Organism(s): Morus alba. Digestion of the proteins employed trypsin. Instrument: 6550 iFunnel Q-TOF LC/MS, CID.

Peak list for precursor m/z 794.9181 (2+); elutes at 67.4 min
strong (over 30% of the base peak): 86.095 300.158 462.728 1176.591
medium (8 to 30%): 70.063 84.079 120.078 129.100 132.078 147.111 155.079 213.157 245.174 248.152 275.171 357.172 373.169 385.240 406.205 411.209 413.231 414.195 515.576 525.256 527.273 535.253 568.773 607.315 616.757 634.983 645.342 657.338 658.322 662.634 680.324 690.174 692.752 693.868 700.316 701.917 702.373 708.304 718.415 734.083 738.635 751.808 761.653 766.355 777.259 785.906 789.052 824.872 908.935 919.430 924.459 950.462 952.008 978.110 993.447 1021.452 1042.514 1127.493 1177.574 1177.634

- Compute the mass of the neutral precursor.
  Applying (m/z − 1.00728) × 2 yields 1587.822 Da.

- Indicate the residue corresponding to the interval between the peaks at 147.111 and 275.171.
  The residue mass of glutamine (Q) is 128.059, which matches the gap of 128.060.

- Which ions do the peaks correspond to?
  147.111 [y(1)], 275.171 [y(2)], 406.205 [y(3)], 535.253 [y(4)], 1176.591 [y(11)], 645.342 [y(12)²⁺], 300.158 [b(3)], 527.273 [b(6)], 785.906 [prec-H2O²⁺], 373.169 [internal GSDI], 86.095 [imm L/I]

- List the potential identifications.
  GELIGGSDIVLEMQK
Certainty: very strong, 99%
Not ruled out: nothing close

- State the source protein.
  Monothiol glutaredoxin-S17 (L484_014530, W9S710, Morus notabilis), residues 363 to 377.

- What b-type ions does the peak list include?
  b3 and b6.

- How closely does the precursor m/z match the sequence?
  The error is +2.4 ppm relative to the theoretical m/z of 794.9162.